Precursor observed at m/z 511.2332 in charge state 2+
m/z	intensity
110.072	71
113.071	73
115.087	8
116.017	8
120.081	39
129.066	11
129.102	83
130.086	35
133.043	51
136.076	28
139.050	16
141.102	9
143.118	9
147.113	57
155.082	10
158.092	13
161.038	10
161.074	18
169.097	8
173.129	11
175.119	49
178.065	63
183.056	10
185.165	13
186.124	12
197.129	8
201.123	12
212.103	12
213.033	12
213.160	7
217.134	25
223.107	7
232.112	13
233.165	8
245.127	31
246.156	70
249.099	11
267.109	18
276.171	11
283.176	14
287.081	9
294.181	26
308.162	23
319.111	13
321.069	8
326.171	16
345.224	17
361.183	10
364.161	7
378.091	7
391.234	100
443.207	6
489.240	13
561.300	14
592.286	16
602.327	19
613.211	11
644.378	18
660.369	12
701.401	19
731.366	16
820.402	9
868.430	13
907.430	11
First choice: C(cam)C(cam)GPGVPFK
Certainty: 99%
Next best: nothing close
Mods: carbamidomethylation on C1 and carbamidomethylation on C2
Molecular formula: C44H68N12O12S2
Monoisotopic mass: 1020.4521 Da
Share of listed intensity explained: 34%
Organism: Spodoptera frugiperda
Measured neutral mass: 1020.452 Da
Identified fragments:
Imm-F: 120.081
y1-H2O: 129.102
y1-NH3: 130.086
a1: 133.043
y1: 147.113
int(GPG): 212.103
y2-H2O: 276.171
y2: 294.181
b2: 321.069
b3: 378.091
y3: 391.234
y6: 644.378
y7: 701.401

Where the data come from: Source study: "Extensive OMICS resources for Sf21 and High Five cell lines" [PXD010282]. Organisms in this study: Spodoptera frugiperda and Trichoplusia ni. Experimental condition: strain: Sf21; material: cells; extract: tryptic peptides, high pH reversed-phase prefractionated; method: MaxQuant Andromeda peak list, HCD FTMS. Digestion protease: trypsin. Note that fragments of known charge are reported as if singly charged.